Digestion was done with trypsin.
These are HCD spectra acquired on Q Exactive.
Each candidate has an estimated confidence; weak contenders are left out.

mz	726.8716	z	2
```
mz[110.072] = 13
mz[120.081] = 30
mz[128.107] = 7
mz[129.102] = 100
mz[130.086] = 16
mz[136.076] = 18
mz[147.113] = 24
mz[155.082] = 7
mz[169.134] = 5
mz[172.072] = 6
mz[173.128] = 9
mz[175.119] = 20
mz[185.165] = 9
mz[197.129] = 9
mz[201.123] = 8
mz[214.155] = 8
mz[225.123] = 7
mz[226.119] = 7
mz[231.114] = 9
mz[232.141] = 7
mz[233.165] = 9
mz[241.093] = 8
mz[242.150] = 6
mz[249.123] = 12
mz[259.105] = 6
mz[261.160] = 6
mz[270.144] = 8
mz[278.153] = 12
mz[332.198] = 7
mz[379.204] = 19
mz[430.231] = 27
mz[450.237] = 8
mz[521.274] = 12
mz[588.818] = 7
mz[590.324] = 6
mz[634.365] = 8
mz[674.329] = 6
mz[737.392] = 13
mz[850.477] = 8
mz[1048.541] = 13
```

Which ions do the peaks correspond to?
{"147.113": "y1 +K", "278.153": "y2 +M", "379.204": "y3 +T", "450.237": "y4 +A", "521.274": "y5 +A", "634.365": "y6 +L", "1048.541": "y10", "588.818": "y11^2+ +K", "129.102": "y1-18", "130.086": "y1-17", "430.231": "y8-17^2+", "259.105": "b2-18", "249.123": "a2", "120.081": "imm. F"}

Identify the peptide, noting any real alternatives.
{"EFKGDEILAATMK": "high, 99%"}

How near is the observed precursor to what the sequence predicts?
The error is -3.0 ppm relative to the theoretical m/z of 726.8738.

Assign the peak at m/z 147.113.
m/z 147.113 is labelled y1, which refers to the last residue (K), charge 1+.

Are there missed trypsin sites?
Count: 1. Location: after K3.

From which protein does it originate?
RING-type E3 ubiquitin-protein ligase PPIL2 (PPIL2, Q13356), residues 214 to 226.